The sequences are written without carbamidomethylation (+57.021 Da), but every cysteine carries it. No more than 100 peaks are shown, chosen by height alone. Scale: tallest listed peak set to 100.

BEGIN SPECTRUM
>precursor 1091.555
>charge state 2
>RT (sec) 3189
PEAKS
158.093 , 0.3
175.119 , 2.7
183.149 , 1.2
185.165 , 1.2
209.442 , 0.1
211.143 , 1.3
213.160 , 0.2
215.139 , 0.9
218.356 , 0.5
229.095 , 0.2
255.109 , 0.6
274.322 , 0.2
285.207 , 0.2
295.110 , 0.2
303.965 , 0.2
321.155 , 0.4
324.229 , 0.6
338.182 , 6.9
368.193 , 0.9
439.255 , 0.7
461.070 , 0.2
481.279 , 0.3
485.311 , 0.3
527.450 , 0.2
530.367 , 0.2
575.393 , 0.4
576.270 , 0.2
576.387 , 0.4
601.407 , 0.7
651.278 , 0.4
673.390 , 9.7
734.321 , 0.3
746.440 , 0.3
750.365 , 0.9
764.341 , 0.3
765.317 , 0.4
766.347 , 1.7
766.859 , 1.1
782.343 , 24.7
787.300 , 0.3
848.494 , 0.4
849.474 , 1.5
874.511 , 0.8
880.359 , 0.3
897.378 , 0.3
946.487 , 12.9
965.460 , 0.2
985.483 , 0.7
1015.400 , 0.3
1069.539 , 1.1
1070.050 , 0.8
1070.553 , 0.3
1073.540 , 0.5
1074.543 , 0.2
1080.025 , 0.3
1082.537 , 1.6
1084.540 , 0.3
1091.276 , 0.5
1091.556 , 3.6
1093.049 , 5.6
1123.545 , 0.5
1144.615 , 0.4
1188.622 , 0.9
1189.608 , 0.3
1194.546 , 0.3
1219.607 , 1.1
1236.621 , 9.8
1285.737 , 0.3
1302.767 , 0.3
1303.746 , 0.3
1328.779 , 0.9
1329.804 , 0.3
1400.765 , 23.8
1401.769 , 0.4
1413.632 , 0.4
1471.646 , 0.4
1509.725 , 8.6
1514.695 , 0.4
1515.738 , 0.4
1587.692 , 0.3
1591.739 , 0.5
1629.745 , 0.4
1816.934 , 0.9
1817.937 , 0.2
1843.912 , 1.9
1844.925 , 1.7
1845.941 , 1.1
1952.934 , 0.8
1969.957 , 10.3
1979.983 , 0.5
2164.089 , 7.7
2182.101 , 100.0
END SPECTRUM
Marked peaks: [(175.119, "y1"), (338.182, "y2"), (782.343, "y7"), (897.378, "y8"), (1123.545, "y10"), (1236.621, "y11"), (1509.725, "y14"), (1969.957, "y18"), (985.483, "y18 2+"), (213.160, "b2"), (673.390, "b6"), (946.487, "b9"), (1285.737, "b12"), (1400.765, "b13"), (158.093, "y1-NH3"), (321.155, "y2-NH3"), (651.278, "y5-NH3"), (764.341, "y7-H2O"), (765.317, "y7-NH3"), (1219.607, "y11-NH3"), (1952.934, "y18-NH3"), (185.165, "a2"), (1091.556, "prec 2+"), (2182.101, "prec"), (183.149, "int(PL-CO)"), (211.143, "int(PL)"), (229.095, "int(GGN)"), (324.229, "int(PLL)"), (1401.769, "b13 isotope")]
Best hit: LVPLLDTGDIIIDGGNSEYR with a sodium ion in place of a proton (+21.982 Da); the site is not settled
Estimated confidence: toss-up

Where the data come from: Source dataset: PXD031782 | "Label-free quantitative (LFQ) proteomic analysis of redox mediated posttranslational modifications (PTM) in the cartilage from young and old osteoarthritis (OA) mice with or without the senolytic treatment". The sample is from Mus musculus. The study asks whether intra-articular senolytic treatment (UBX0101, a p53/MDM2 interaction inhibitor) changes oxidative post-translational modifications (advanced glycation and lipoxidation end products) and protein abundance in knee joint cartilage of young and aged mice with surgically induced osteoarthritis. Young (10 week) and aged (19 month) male mice received anterior cruciate ligament transection and then vehicle or UBX0101 injections, and cartilage proteins were analysed by label-free proteomics. Conditions of this sample: strain: C57BL/6; material: knee joint cartilage; health: osteoarthritis (anterior cruciate ligament transection). The proteins underwent trypsin digestion. Recorded on Q Exactive HF.